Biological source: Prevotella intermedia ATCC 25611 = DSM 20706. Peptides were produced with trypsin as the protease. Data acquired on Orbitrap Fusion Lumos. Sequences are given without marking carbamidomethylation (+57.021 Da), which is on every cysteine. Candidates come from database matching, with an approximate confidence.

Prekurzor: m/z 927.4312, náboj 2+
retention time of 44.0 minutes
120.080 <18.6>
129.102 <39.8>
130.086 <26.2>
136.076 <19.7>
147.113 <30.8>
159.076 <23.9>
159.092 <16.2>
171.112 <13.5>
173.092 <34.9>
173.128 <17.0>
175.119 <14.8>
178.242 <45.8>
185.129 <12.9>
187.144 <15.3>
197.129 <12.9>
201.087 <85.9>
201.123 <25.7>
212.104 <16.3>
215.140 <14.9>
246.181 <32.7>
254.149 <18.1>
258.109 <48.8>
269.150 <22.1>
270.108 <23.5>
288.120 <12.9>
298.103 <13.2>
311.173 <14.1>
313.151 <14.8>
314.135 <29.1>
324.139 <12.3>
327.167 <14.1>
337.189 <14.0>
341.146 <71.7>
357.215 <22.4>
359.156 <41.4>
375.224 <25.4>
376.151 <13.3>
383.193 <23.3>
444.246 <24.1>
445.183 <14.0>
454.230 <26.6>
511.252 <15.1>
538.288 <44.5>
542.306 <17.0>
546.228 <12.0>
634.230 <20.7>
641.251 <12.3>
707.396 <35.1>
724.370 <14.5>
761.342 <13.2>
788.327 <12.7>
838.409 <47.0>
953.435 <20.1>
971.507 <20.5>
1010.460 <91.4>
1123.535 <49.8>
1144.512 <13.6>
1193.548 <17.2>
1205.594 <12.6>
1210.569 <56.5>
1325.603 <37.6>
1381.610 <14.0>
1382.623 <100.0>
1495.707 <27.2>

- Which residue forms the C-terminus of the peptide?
  Lysine [K].

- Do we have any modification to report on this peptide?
  Yes, specifically deamidation on N7.

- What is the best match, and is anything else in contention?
  AEGTLGN(deam)SIGDNWYEVK [very strong]

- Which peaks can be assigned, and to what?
  147.113: y1 | 246.181: y2 | 375.224: y3 | 538.288: y4 | 724.370: y5 | 838.409: y6 | 953.435: y7 | 1010.460: y8 | 1123.535: y9 | 1210.569: y10 | 1325.603: y11 | 1382.623: y12 | 1495.707: y13 | 201.087: b2 | 258.109: b3 | 359.156: b4 | 129.102: y1-H2O | 130.086: y1-NH3 | 357.215: y3-H2O | 1193.548: y10-NH3 | 341.146: b4-H2O | 454.230: b5-H2O | 511.252: b6-H2O | 173.092: a2 | 159.076: internal GT | 171.112: internal LG | 173.128: internal SI-CO | 187.144: internal TL-CO | 197.129: internal TL-H2O | 201.123: internal SI | 215.140: internal TL | 270.108: internal EGT-H2O | 288.120: internal EGT | 136.076: Y immonium | 159.092: W immonium

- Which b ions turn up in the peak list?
  b2, b3 and b4.

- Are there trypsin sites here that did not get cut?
  The peptide contains none.

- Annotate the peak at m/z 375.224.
  The peak at m/z 375.224 is assigned to y3, which represents the last 3 residues (EVK), charge 1+.